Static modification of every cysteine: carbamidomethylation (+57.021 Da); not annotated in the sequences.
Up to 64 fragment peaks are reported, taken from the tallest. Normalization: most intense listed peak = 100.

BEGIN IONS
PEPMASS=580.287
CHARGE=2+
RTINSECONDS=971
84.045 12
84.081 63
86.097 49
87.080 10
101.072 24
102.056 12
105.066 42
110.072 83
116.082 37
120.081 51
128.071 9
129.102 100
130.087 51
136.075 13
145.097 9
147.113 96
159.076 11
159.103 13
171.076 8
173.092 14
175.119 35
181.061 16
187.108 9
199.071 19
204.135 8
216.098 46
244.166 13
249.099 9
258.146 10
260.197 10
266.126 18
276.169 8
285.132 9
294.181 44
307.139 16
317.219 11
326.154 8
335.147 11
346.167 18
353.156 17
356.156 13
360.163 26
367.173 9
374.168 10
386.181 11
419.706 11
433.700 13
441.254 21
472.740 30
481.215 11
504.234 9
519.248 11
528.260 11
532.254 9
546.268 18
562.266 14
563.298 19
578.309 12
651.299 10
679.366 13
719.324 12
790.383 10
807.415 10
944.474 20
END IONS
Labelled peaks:
- 147.113: y1 +K
- 294.181: y2 +F
- 441.254: y3 +F
- 578.309: y4 +H
- 807.415: y6 +QT
- 944.474: y7 +H
- 472.740: y7^2
- 216.098: b2 +SQ
- 353.156: b3 +H
- 481.215: b4 +Q
- 719.324: b6 +TH
- 360.163: b6^2
- 433.700: b7^2 +F
- 129.102: y1-H2O
- 130.087: y1-NH3
- 276.169: y2-H2O
- 790.383: y6-NH3
- 528.260: y8-NH3^2
- 199.071: b2-NH3
- 335.147: b3-H2O
- 266.126: internal QH
- 367.173: internal HQT
- 386.181: internal THF
- 504.234: internal HQTH
- 84.045: Q-NH3 immonium
- 84.081: K-NH3 immonium
- 101.072: Q immonium
- 110.072: H immonium
- 120.081: F immonium
First choice: SQHQTHFFK
Conf.: 0.99
Other candidates: n/a
Modifications: none
Chemical formula: C53H74N16O14
Calculated mass: 1158.5570 Da
Explained intensity: 62%
From protein: Large ribosomal subunit protein uL18m (mrpl-18, P34378)
Residues: 119-127
Species: Caenorhabditis elegans
Measured neutral mass: 1158.559 Da
Stretches of unproven order: S1-Q2

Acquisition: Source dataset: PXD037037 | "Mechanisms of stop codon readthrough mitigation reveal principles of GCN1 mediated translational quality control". The study's record names Caenorhabditis elegans and Homo sapiens. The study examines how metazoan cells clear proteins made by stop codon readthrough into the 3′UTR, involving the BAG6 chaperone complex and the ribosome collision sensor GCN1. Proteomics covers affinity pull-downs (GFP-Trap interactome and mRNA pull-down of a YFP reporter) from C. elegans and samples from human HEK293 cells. Protease: trypsin. MS/MS on Q Exactive HF, fragmentation by HCD.